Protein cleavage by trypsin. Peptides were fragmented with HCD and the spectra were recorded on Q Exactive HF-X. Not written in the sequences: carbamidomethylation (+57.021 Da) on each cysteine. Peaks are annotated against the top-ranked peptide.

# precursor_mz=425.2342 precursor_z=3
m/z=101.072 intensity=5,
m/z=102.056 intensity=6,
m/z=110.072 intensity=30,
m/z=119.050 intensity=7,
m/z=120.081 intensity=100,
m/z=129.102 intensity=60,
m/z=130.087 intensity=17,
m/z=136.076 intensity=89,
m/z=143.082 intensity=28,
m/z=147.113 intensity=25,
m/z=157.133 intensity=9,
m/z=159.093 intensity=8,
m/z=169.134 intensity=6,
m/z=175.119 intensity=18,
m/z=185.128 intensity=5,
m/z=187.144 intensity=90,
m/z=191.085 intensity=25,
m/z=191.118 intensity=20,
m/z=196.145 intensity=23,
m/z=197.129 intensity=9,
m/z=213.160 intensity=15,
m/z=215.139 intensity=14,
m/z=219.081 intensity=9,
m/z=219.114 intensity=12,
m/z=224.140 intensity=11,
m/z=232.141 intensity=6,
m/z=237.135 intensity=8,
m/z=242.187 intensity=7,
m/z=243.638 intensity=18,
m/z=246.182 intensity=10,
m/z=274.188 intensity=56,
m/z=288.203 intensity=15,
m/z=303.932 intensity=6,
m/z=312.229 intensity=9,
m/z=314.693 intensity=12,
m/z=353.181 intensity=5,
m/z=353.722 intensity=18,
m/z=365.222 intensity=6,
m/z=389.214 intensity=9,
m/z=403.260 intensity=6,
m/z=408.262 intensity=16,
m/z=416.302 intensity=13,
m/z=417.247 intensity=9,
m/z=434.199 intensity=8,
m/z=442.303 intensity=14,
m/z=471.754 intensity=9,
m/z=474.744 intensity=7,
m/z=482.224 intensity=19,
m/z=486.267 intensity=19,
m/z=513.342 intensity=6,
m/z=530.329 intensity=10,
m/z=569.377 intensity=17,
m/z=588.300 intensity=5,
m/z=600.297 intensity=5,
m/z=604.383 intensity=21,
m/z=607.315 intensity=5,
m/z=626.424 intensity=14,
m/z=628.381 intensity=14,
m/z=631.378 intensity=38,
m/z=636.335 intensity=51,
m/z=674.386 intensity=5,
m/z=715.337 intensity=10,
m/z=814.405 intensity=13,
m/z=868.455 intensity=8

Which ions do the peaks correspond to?
175.119: y1; 274.188: y2; 389.214: y3; 486.267: y4; 243.638: y4++; 715.337: y6; 814.405: y7; 471.754: y8++; 219.114: b2; 674.386: b6; 868.455: b8-NH3; 191.118: a2; 120.081: imm F

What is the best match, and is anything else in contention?
#1 FALKVDNPDVR (almost certain)